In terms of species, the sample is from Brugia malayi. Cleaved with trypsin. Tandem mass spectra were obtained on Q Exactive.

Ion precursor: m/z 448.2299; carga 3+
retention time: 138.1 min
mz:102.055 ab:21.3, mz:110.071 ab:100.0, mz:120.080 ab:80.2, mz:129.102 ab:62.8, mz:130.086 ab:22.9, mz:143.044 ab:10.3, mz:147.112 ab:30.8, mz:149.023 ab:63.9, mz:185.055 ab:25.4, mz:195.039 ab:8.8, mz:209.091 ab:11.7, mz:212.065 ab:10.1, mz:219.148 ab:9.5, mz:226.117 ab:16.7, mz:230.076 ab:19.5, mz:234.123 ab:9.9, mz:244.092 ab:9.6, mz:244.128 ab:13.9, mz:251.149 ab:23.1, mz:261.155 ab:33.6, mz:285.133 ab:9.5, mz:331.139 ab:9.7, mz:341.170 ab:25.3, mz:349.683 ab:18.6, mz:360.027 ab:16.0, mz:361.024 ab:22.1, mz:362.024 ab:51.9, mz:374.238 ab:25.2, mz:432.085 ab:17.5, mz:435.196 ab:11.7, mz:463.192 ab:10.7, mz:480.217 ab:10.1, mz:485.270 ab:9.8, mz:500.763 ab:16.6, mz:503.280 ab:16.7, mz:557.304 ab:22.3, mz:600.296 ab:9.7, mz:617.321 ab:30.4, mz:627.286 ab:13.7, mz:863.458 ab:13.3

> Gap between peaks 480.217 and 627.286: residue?
The gap equals 147.069 and corresponds to phenylalanine (F), which has a residue mass of 147.068.

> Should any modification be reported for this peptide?
No modification to report.

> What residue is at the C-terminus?
Residue: lysine (K).

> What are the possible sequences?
{"DNLHFVNELNK": "99%"}

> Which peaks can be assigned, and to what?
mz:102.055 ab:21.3 [immonium E], mz:110.071 ab:100.0 [immonium H], mz:120.080 ab:80.2 [immonium F], mz:129.102 ab:62.8 [y1-H2O], mz:130.086 ab:22.9 [y1-NH3], mz:143.044 ab:10.3 [n/a], mz:147.112 ab:30.8 [y1], mz:149.023 ab:63.9 [n/a], mz:185.055 ab:25.4 [n/a], mz:195.039 ab:8.8 [n/a], mz:209.091 ab:11.7 [n/a], mz:212.065 ab:10.1 [b2-H2O], mz:219.148 ab:9.5 [n/a], mz:226.117 ab:16.7 [n/a], mz:230.076 ab:19.5 [b2], mz:234.123 ab:9.9 [n/a], mz:244.092 ab:9.6 [int(NE)], mz:244.128 ab:13.9 [y2-NH3], mz:251.149 ab:23.1 [int(LH)], mz:261.155 ab:33.6 [y2], mz:285.133 ab:9.5 [int(HF)], mz:331.139 ab:9.7 [n/a], mz:341.170 ab:25.3 [n/a], mz:349.683 ab:18.6 [n/a], mz:360.027 ab:16.0 [n/a], mz:361.024 ab:22.1 [n/a], mz:362.024 ab:51.9 [n/a], mz:374.238 ab:25.2 [y3], mz:432.085 ab:17.5 [n/a], mz:435.196 ab:11.7 [n/a], mz:463.192 ab:10.7 [b4-NH3], mz:480.217 ab:10.1 [b4], mz:485.270 ab:9.8 [y4-H2O], mz:500.763 ab:16.6 [y8++], mz:503.280 ab:16.7 [y4], mz:557.304 ab:22.3 [y9++], mz:600.296 ab:9.7 [y5-NH3], mz:617.321 ab:30.4 [y5], mz:627.286 ab:13.7 [b5], mz:863.458 ab:13.3 [y7]

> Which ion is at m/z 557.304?
m/z 557.304 = y9++; the last 9 residues (LHFVNELNK), charge 2+.